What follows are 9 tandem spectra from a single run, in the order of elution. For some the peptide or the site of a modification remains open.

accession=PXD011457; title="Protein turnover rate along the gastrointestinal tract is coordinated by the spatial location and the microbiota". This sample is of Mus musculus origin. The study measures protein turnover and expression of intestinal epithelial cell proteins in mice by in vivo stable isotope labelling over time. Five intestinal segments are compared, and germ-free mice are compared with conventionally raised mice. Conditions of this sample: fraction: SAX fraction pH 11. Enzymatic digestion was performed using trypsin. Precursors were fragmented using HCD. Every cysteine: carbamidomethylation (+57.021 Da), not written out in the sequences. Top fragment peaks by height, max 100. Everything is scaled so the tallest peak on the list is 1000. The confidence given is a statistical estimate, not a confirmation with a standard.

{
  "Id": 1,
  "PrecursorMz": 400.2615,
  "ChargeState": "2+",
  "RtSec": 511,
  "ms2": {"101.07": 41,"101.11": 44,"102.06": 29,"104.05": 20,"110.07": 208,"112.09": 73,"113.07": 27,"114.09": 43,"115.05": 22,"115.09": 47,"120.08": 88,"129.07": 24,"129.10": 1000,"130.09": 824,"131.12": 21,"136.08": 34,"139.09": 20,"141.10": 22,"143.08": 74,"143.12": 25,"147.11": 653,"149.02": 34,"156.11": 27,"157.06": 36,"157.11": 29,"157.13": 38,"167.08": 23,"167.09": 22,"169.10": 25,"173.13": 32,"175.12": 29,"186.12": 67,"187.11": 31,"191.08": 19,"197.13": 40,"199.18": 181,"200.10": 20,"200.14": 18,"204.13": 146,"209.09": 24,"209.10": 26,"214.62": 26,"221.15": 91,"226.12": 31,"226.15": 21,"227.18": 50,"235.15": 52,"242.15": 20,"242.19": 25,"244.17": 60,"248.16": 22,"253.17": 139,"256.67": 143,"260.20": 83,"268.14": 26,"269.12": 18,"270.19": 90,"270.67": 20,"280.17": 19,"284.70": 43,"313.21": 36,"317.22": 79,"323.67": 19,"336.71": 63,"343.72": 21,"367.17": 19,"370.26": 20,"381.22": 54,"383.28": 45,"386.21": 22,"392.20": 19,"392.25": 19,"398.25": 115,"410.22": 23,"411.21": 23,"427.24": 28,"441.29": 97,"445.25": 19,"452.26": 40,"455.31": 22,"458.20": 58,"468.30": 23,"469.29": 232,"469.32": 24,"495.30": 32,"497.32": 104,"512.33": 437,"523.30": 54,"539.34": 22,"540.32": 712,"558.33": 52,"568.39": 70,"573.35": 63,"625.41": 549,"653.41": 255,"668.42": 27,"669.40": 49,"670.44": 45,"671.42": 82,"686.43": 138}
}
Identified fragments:
- 129.10: y1-H2O+
- 130.09: y1-NH3+
- 540.32: b5+
- 147.11: y1+
- 625.41: a6+
- 512.33: a5+
- 653.41: b6+
- 469.29: b4+
- 253.17: b2-NH3+
- 686.43: y6+
- 398.25: b3+
- 441.29: a4+
- 270.19: b2+
- 260.20: y2+
- 112.09: immonium R-NH3
- 523.30: b5-NH3+
- 381.22: b3-NH3+
- 235.15: b4++
- 669.40: y6-NH3+
- 101.11: immonium K
- 101.07: immonium Q
- 452.26: b4-NH3+
- 427.24: int. RQAA
- 242.19: y2-H2O+
- 343.72: y6++
- 370.26: a3+
- 270.67: b5++
Assignment: LRQAALK
Posterior probability: 75%
Neutral mass: 798.508 Da

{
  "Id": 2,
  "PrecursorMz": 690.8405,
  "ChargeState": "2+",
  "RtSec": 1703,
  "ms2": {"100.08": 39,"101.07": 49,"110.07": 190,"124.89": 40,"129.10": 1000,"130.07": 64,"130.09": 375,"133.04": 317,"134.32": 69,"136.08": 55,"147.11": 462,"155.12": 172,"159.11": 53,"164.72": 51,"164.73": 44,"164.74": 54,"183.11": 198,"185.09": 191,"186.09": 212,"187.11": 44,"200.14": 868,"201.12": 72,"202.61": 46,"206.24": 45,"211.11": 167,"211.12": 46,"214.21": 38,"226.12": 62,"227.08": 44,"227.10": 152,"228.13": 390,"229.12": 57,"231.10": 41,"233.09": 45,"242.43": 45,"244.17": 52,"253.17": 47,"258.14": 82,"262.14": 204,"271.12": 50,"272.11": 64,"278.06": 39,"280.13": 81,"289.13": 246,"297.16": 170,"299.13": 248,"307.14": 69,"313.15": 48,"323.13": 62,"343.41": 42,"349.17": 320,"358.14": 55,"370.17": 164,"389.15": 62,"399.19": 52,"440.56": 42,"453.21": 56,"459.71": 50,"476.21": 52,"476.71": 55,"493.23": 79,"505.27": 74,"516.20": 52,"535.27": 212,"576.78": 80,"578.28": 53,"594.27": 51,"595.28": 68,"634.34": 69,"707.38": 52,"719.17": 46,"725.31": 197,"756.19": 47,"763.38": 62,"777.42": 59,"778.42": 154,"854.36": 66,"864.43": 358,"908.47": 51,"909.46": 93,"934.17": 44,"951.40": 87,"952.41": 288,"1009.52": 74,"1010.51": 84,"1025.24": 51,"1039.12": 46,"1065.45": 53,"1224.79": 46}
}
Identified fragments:
- 129.10: y1-H2O+
- 147.11: y1+
- 130.09: y1-NH3+
- 864.43: y8+
- 349.17: y3+
- 133.04: immonium C(cam)
- 535.27: y5+
- 262.14: y2+
- 211.11: b2-H2O+
- 576.78: y10++
- 201.12: a2+
- 634.34: y6+
- 763.38: y7+
- 389.15: b3+
- 229.12: b2+
Assignment: LDCKTEVSVSDK
Posterior probability: 99%
Precursor error: +4.5 ppm | Explained intensity: 35% | Bonds covered: 9 of 11 | Neutral mass: 1379.666 Da | Order not fixed by the main ion series: L1-D2, S8-V9

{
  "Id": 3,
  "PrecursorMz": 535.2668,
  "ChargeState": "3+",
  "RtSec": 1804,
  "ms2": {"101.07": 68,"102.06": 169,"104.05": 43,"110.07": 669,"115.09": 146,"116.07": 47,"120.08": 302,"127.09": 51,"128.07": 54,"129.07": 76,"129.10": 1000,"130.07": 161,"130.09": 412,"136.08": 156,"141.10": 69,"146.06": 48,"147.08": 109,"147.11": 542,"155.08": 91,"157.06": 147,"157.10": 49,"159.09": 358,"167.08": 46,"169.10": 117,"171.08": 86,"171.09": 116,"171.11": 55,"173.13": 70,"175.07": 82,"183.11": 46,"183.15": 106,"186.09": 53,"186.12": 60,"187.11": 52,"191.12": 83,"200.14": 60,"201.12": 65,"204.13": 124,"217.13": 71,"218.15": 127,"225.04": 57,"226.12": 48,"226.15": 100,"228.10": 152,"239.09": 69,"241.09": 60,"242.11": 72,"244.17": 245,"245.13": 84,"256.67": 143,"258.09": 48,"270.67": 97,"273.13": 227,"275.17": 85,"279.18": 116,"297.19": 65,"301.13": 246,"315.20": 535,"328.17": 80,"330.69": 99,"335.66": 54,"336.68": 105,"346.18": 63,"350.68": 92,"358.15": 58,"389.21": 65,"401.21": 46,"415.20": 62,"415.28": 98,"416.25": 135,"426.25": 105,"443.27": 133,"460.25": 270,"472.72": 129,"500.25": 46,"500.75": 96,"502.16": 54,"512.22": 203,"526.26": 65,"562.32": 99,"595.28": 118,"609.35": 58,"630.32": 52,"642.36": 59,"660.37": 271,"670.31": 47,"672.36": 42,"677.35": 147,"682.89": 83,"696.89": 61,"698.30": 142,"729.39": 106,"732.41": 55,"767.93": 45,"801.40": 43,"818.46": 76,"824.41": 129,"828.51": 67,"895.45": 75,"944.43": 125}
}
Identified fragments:
- 129.10: y1-H2O+
- 147.11: y1+
- 315.20: y3+
- 130.09: y1-NH3+
- 120.08: immonium F
- 660.37: y6+
- 102.06: immonium E
- 416.25: y4+
- 443.27: b4+
- 472.72: b8++
- 218.15: y2+
- 944.43: b8+
- 426.25: b4-NH3+
- 330.69: y6++
- 415.28: a4+
- 270.67: b5++
- 350.68: b6++
- 328.17: int. PFT-H2O
- 201.12: y2-NH3+
- 297.19: y3-H2O+
- 346.18: int. PFT
- 415.20: b7++
- 200.14: y2-H2O+
- 642.36: y6-H2O+
- 502.16: int. PCED
Assignment: KRSAPCEDPFTPAK
Posterior probability: 99%
Precursor error: -2.4 ppm | Explained intensity: 39% | Bonds covered: 9 of 13 | Neutral mass: 1602.779 Da | Order not fixed by the main ion series: K1-A4, P9-F10

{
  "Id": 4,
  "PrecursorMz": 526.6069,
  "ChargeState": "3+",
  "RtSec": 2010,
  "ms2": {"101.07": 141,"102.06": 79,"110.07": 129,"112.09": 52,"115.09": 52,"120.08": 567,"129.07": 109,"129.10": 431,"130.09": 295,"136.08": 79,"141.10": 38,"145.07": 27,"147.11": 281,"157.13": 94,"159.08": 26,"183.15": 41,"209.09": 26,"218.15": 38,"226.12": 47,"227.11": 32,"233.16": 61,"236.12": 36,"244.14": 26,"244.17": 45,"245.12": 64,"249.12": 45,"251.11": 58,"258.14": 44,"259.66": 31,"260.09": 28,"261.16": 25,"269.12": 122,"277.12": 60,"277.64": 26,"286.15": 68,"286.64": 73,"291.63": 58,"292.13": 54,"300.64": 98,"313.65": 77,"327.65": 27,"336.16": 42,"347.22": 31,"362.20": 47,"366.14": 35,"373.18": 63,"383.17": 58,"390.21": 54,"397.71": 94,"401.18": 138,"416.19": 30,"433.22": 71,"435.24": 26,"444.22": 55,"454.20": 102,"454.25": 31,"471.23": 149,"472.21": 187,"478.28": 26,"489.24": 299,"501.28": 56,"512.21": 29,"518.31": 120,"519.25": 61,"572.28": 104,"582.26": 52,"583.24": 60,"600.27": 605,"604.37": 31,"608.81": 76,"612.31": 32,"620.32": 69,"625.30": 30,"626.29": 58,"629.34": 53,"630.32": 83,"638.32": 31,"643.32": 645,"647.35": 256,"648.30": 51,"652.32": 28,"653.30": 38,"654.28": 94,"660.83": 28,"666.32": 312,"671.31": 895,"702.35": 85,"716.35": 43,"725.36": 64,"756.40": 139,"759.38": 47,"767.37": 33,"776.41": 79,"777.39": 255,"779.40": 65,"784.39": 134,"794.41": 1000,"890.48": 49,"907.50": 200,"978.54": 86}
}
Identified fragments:
- 794.41: y6+
- 671.31: b6+
- 643.32: b11-H2O++
- 600.27: b5+
- 120.08: immonium F
- 129.10: y1-H2O+
- 130.09: y1-NH3+
- 147.11: y1+
- 647.35: y5+
- 777.39: y6-NH3+
- 907.50: y7+
- 472.21: b4+
- 471.23: int. RDAQ
- 101.07: immonium Q
- 756.40: a7+
- 401.18: b3+
- 784.39: b7+
- 269.12: b2-NH3+
- 518.31: y4+
- 572.28: a5+
- 454.20: b4-H2O+
- 300.64: b5++
- 654.28: b6-NH3+
- 397.71: y6++
- 978.54: y8+
- 630.32: y5-NH3+
- 102.06: a1+
- 776.41: y6-H2O+
- 608.81: b10++
- 433.22: int. FER
- 286.15: b2+
- 373.18: a3+
- 233.16: int. IF-CO
- 277.12: int. FE
- 583.24: b5-NH3+
- 383.17: b3-H2O+
- 291.63: b5-H2O++
- 501.28: y4-NH3+
- 444.22: a4+
- 292.13: b5-NH3++
- 629.34: y5-H2O+
- 582.26: b5-H2O+
- 112.09: immonium R-NH3
- 890.48: y7-NH3+
- 362.20: y3+
- 249.12: int. FE-CO
- 258.14: y2-NH3+
- 716.35: b12++
- 336.16: b6++
- 653.30: b6-H2O+
- 767.37: b7-NH3+
- 259.66: y4++
- 638.32: y11-NH3++
- 454.25: y7++
- 652.32: b11++
- 327.65: b6-NH3++
- 244.14: int. RS
- 261.16: int. IF
Assignment: ERDAQAIFERSQK
Posterior probability: 99%
Precursor error: +2.0 ppm | Explained intensity: 77% | Bonds covered: 11 of 12 | Neutral mass: 1576.799 Da | Order not fixed by the main ion series: E1-R2

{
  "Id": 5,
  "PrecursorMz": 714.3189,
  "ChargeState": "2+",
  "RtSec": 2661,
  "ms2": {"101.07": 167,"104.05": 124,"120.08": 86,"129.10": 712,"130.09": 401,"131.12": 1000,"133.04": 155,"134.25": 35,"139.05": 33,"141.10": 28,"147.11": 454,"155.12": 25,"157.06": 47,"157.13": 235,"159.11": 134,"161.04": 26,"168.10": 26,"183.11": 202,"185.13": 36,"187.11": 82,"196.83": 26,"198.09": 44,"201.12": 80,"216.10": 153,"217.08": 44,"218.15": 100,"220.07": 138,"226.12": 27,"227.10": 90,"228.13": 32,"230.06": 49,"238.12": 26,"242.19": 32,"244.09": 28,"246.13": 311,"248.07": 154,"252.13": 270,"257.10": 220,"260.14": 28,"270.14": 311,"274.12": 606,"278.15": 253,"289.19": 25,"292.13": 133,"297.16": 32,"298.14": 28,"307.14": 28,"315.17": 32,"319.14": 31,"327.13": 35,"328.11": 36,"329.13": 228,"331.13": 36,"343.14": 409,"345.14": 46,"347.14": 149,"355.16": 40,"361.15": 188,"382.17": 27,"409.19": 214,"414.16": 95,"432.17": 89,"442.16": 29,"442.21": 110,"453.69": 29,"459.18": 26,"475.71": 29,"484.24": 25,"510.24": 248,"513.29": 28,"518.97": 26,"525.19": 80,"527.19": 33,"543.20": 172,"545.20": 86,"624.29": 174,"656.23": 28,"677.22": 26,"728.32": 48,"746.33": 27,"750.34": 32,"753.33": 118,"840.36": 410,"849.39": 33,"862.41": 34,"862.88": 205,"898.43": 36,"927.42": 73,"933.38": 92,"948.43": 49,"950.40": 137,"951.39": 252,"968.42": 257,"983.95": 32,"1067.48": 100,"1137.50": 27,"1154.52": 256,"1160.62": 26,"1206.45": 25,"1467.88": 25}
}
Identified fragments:
- 129.10: y1-H2O+
- 274.12: b2+
- 147.11: y1+
- 840.36: y7+
- 343.14: b3-H2O+
- 130.09: y1-NH3+
- 246.13: a2+
- 968.42: y8+
- 1154.52: y10+
- 278.15: y2+
- 951.39: y8-NH3+
- 510.24: y4+
- 329.13: int. CSV-H2O
- 409.19: y3+
- 361.15: b3+
- 624.29: y5+
- 101.07: immonium Q
- 133.04: immonium C(cam)
- 248.07: int. CS
- 216.10: int. QS
- 347.14: int. CSV
- 220.07: int. CS-CO
- 950.40: y8-H2O+
- 159.11: int. SV-CO
- 104.05: immonium M
- 753.33: y6+
- 442.21: b4-H2O+
- 1067.48: y9+
- 432.17: int. SENT
- 187.11: int. SV
- 230.06: int. CS-H2O
- 345.14: int. QSE
- 217.08: int. SE
- 198.09: int. QS-H2O
- 331.13: int. SEN
- 327.13: int. QSE-H2O
- 228.13: int. VQ
- 297.16: int. SVQ-H2O
- 315.17: int. SVQ
- 475.71: y8-H2O++
- 244.09: int. EN
- 260.14: y2-H2O+
- 1137.50: y10-NH3+
- 459.18: int. QSEN
Assignment: LCSVQSENTMMK
Posterior probability: 99%
Precursor error: -1.5 ppm | Explained intensity: 62% | Bonds covered: 10 of 11 | Neutral mass: 1426.623 Da | Order not fixed by the main ion series: L1-C2

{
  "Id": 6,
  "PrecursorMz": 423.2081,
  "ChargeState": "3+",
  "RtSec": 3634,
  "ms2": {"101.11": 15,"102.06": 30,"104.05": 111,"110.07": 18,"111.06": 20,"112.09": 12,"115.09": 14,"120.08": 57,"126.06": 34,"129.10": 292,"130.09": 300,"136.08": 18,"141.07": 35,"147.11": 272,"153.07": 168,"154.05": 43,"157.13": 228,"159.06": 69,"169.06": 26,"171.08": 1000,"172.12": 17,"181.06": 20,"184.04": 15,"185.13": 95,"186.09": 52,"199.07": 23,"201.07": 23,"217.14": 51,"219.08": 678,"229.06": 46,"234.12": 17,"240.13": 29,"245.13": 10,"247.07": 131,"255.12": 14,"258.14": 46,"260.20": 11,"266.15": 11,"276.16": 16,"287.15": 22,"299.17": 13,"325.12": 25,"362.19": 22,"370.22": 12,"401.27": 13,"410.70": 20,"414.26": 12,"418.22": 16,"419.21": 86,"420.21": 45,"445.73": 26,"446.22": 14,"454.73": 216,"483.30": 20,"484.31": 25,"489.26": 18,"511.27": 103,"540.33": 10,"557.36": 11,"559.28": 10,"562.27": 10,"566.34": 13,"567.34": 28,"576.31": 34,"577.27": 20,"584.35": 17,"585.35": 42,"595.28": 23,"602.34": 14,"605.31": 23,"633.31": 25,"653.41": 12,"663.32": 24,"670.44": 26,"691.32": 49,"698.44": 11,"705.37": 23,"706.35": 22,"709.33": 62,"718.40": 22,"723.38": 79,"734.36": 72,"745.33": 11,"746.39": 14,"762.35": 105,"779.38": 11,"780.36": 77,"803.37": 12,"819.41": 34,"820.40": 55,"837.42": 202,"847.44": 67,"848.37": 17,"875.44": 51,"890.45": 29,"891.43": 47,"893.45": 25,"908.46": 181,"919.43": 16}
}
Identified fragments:
- 219.08: a2+
- 130.09: y1-NH3+
- 129.10: y1-H2O+
- 147.11: y1+
- 157.13: int. LA-CO
- 454.73: y8++
- 837.42: y7+
- 908.46: y8+
- 247.07: b2+
- 104.05: immonium M
- 511.27: y9++
- 185.13: int. LA
- 419.21: y7++
- 723.38: y6+
- 120.08: immonium F
- 820.40: y7-NH3+
- 186.09: int. AN
- 217.14: int. ML-CO
- 891.43: y8-NH3+
- 229.06: b2-H2O+
- 258.14: y2-H2O+
- 420.21: y4+
- 819.41: y7-H2O+
- 576.31: y5+
- 102.06: immonium E
- 890.45: y8-H2O+
- 445.73: y8-H2O++
- 705.37: y6-H2O+
- 362.19: y6++
- 706.35: y6-NH3+
- 410.70: y7-NH3++
- 489.26: int. ANFR
- 418.22: int. NFR
- 276.16: y2+
- 101.11: immonium K
- 446.22: y8-NH3++
- 299.17: int. LAN
- 112.09: immonium R-NH3
- 559.28: y5-NH3+
- 245.13: int. ML
Assignment: DMLANFRGSEK
Posterior probability: 99%
Precursor error: -0.2 ppm | Explained intensity: 58% | Bonds covered: 8 of 10 | Neutral mass: 1266.602 Da | Order not fixed by the main ion series: D1-M2, G8-S9

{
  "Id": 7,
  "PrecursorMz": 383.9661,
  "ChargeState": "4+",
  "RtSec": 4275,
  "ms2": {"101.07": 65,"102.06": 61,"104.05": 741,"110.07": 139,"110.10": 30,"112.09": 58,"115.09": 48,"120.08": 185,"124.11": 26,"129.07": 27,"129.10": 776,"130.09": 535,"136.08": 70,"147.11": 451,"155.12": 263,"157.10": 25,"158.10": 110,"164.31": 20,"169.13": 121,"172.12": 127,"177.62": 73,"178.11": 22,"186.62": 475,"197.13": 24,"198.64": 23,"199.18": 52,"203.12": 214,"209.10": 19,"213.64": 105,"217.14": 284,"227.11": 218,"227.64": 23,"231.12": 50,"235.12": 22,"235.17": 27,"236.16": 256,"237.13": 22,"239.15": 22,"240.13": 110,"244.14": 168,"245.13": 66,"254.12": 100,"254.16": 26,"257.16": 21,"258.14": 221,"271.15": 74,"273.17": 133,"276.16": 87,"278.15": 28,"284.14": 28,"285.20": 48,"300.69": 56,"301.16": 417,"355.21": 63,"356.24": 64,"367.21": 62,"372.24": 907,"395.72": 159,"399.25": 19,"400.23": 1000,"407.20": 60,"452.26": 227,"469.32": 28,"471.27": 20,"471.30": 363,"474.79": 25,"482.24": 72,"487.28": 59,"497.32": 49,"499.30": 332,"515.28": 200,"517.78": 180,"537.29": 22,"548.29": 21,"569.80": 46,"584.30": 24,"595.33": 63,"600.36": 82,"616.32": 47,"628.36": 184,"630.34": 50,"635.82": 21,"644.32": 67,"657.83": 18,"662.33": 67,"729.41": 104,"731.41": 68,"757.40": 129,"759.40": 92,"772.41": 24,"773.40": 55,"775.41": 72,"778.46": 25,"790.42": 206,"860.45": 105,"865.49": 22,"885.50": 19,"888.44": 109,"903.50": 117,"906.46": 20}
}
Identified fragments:
- 400.23: b4+
- 372.24: a4+
- 129.10: y1-H2O+
- 104.05: immonium M
- 130.09: y1-NH3+
- 147.11: y1+
- 301.16: b3+
- 471.30: a5+
- 499.30: b5+
- 217.14: int. ML-CO
- 452.26: y7++
- 258.14: y2-H2O+
- 227.11: b2-NH3+
- 203.12: int. VM-CO
- 790.42: y6+
- 515.28: int. MLNR
- 517.78: y8++
- 244.14: b2+
- 395.72: y6++
- 273.17: a3+
- 903.50: y7+
- 276.16: y2+
- 271.15: int. NR
- 245.13: int. ML
- 102.06: immonium E
- 407.20: y3+
- 112.09: immonium R-NH3
- 773.40: y6-NH3+
- 630.34: b6+
- 231.12: int. VM
- 497.32: int. LNRI
- 284.14: b3-NH3+
- 157.10: int. GV
- 772.41: y6-H2O+
- 885.50: y7-H2O+
Assignment: SRGVVMLNRIMEK
Posterior probability: 99%
Precursor error: +1.7 ppm | Explained intensity: 65% | Bonds covered: 9 of 12 | Neutral mass: 1531.835 Da | Order not fixed by the main ion series: S1-R2, N8-I10

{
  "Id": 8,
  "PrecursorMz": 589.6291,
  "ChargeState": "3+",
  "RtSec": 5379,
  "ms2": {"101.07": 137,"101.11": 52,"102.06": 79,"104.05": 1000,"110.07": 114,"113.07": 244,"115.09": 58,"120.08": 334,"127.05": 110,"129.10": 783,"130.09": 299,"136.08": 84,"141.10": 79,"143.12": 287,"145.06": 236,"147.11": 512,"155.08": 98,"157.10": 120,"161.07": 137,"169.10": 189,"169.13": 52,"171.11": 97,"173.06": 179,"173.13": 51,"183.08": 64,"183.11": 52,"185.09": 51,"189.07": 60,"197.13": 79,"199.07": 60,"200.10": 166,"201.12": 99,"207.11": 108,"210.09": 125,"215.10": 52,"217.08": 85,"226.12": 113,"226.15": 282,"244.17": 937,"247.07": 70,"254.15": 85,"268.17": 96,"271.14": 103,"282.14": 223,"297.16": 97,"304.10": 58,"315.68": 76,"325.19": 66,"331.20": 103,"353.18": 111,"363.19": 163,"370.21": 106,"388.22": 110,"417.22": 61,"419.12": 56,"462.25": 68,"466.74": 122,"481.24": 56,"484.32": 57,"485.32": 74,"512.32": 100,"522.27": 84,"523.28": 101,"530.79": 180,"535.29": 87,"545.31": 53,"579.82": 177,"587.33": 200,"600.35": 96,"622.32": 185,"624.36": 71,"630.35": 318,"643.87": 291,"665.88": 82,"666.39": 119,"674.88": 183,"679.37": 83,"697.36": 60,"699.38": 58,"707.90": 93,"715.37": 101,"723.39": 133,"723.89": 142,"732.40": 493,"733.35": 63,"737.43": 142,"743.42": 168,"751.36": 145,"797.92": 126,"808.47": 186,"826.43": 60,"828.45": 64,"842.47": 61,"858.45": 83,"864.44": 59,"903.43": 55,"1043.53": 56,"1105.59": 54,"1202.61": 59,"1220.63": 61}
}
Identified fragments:
- 104.05: immonium M
- 244.17: y2+
- 129.10: y1-H2O+
- 147.11: y1+
- 732.40: y13++
- 120.08: immonium F
- 130.09: y1-NH3+
- 226.15: y2-H2O+
- 145.06: a2+
- 622.32: y6+
- 674.88: y12++
- 173.06: b2+
- 751.36: y7+
- 723.89: y13-H2O++ iso1
- 161.07: int. GM-CO
- 723.39: y13-H2O++
- 797.92: y14++
- 157.10: y3-H2O++
- 666.39: y12-H2O++ iso1
- 388.22: y4+
- 370.21: y4-H2O+
- 331.20: y3+
- 201.12: int. TV
- 535.29: y5+
- 217.08: int. DT
- 665.88: y12-H2O++
- 102.06: immonium E
- 485.32: int. TVRK
- 624.36: y11++
- 247.07: int. MD
- 733.35: y7-H2O+
- 189.07: int. GM
- 199.07: int. DT-H2O
- 826.43: y15++
- 864.44: y8+
- 304.10: b3+
- 419.12: b4+
- 903.43: b8+
- 183.11: int. TV-H2O
- 101.11: immonium K
- 173.13: int. TV-CO
- 185.09: int. SP
Assignment: DGMDTVRKIESFGSPK
Posterior probability: 99%
Precursor error: -0.8 ppm | Explained intensity: 55% | Bonds covered: 13 of 15 | Neutral mass: 1765.865 Da | Order not fixed by the main ion series: V6-K8
Likely also present: KGVNLPGAAVDLPAVSEK (3+), giving y3+ 363.19, y4+ 462.25, b5+ 512.32, y6+ 630.35, b8+ 737.43, b9+ 808.47, y8+ 858.45

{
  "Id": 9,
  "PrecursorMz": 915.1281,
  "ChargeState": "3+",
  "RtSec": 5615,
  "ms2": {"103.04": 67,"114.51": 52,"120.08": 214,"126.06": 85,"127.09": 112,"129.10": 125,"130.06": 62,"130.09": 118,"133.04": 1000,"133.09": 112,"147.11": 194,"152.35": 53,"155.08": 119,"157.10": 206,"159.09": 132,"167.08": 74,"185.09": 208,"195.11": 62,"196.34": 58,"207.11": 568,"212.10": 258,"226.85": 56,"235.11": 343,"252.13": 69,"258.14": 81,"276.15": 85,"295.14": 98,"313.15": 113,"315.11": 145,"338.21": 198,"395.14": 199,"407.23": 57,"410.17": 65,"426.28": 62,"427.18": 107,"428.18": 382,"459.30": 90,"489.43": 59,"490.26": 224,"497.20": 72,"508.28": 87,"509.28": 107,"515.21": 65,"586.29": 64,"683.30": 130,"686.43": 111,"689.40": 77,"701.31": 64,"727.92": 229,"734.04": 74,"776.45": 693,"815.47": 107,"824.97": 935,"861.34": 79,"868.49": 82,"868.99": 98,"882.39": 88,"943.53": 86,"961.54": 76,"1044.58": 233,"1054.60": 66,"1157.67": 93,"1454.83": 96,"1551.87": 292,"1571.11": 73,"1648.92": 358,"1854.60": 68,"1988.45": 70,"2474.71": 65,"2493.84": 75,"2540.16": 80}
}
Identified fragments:
- 133.04: immonium C(cam)
- 824.97: y15++
- 776.45: y14++
- 207.11: a2+
- 428.18: int. PGGTD
- 1648.92: y15+
- 235.11: b2+
- 1551.87: y14+
- 212.10: int. PGG
- 1044.58: y9+
- 727.92: y13++
- 120.08: immonium F
- 185.09: int. SP
- 157.10: int. SP-CO
- 395.14: b3+
- 147.11: y1+
- 315.11: int. CPG
- 129.10: y1-H2O+
- 155.08: int. PG
- 130.09: y1-NH3+
- 313.15: int. PGGT
- 127.09: int. PG-CO
- 686.43: y6+
- 815.47: y7+
- 868.99: y16++ iso1
- 1454.83: y13+
- 1157.67: y10+
- 459.30: y4+
- 943.53: y8+
- 868.49: y16++
- 961.54: y18++
- 167.08: int. SP-H2O
- 515.21: int. PGGTDS
- 195.11: int. PP
- 426.28: int. LGRV
Assignment: SFCPGGTDSVSPPPSIITQENLGRVK
Posterior probability: 99%
Precursor error: -0.8 ppm | Explained intensity: 73% | Bonds covered: 14 of 25 | Neutral mass: 2742.362 Da | Order not fixed by the main ion series: S1-F2, P4-D8, S9-V10, P14-I16, N21-L22, G23-V25